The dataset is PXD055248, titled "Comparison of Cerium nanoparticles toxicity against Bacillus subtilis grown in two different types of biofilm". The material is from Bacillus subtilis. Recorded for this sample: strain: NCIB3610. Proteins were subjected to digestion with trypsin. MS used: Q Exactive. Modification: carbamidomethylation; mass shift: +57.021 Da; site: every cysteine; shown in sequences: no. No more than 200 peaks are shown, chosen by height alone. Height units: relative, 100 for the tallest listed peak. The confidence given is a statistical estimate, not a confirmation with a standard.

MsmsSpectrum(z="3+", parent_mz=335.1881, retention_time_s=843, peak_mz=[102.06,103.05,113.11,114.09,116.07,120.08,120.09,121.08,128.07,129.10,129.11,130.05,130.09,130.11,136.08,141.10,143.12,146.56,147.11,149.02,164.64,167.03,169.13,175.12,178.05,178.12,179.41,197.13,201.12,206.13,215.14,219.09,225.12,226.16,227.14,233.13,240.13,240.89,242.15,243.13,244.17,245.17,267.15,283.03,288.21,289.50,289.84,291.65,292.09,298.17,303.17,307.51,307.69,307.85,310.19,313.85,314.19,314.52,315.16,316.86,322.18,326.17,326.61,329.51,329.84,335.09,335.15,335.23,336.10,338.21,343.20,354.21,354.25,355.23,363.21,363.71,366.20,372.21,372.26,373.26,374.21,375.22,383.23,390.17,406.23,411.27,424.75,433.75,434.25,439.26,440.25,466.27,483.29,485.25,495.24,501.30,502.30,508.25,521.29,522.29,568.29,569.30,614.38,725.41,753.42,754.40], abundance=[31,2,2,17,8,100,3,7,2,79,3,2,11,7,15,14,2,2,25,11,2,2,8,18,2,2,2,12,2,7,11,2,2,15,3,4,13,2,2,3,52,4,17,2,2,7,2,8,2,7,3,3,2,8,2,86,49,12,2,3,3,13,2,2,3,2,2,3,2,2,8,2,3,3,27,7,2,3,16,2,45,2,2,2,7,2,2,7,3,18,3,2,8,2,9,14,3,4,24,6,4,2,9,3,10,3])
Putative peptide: M[+15.9949]IEIEKPK - 99%
Modifications: oxidation on M1
Calculated mass: 1002.5420 Da
Precursor error: +0.5 ppm
Matched intensity: 49%
Cleavages seen: 6 of 7
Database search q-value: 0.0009
Taxon: Bacillus subtilis
Stretches of unproven order: M1-I2
Ion assignments:
- 102.06: immonium E
- 129.10: y1-H2O
- 130.09: y1-NH3
- 147.11: y1
- 178.12: y3-NH3^2
- 197.13: b2-CH4SO
- 227.14: y2-NH3
- 233.13: a2
- 242.15: y4-H2O^2
- 244.17: y2
- 245.17: y2 isotope
- 307.69: y5^2
- 313.85: parent-CH4SO^3
- 314.19: parent-CH4SO^3 isotope
- 314.52: parent-CH4SO^3 2nd isotope
- 326.17: b3-CH4SO
- 329.51: parent-NH3^3
- 355.23: y3-NH3
- 363.21: y6-H2O^2
- 363.71: y6-H2O^2 isotope
- 372.21: y6^2
- 372.26: y3
- 390.17: b3
- 439.26: b4-CH4SO
- 483.29: y4-H2O
- 485.25: internal IEIE
- 501.30: y4
- 502.30: y4 isotope
- 568.29: b5-CH4SO
- 569.30: b5-CH4SO isotope
- 614.38: y5
- 725.41: y6-H2O